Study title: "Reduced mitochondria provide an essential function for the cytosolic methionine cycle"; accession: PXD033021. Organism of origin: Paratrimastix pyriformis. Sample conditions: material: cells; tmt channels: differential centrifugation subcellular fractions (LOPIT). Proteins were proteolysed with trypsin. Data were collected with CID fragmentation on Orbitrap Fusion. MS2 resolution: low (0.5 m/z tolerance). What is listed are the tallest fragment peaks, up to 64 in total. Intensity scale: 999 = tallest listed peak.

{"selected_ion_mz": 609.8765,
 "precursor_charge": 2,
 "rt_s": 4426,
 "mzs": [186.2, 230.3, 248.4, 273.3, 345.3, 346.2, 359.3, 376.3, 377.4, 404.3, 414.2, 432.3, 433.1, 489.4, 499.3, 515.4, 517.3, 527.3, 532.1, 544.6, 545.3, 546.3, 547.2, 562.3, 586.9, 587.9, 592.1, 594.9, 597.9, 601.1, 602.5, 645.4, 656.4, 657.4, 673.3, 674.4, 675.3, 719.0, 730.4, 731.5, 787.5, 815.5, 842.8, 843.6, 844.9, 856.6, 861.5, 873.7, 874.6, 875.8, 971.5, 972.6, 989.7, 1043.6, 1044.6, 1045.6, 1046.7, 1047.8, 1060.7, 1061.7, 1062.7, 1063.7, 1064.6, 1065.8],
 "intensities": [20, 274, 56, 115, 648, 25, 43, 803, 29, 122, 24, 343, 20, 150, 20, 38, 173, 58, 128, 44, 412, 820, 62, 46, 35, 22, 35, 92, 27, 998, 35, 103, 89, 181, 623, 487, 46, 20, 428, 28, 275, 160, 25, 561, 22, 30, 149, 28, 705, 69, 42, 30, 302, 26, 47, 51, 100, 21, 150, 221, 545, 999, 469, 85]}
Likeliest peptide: [+229.1629]-DSLQGIK[+229.1629], probability 0.99
Mods: a TMT 6/10/11-plex tag on the N-terminus and a TMT 6/10/11-plex tag on K7; Mass error: -0.1 ppm; Intensity explained: 62%; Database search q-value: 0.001; From protein: RNA-binding protein with multiple splicing 2 (PAPYR_6938, A0ABQ8UIN8); Residues: 85-91; Observed mass: 1217.738 Da; Order taken from the database: none
Peak labels:
345.3: b1
359.3: y1-NH3
376.3: y1
377.4: y1 M+1
404.3: a2
414.2: b2-H2O
432.3: b2
433.1: b2 M+1
489.4: y2
517.3: a3
527.3: b3-H2O
545.3: b3
546.3: y3
547.2: y3 M+1
601.1: precursor-H2O²⁺
645.4: a4
656.4: b4-NH3
657.4: y4-NH3
673.3: b4
730.4: b5
731.5: b5 M+1
787.5: y5
815.5: a6
843.6: b6
856.6: y6-H2O
874.6: y6
875.8: y6 M+1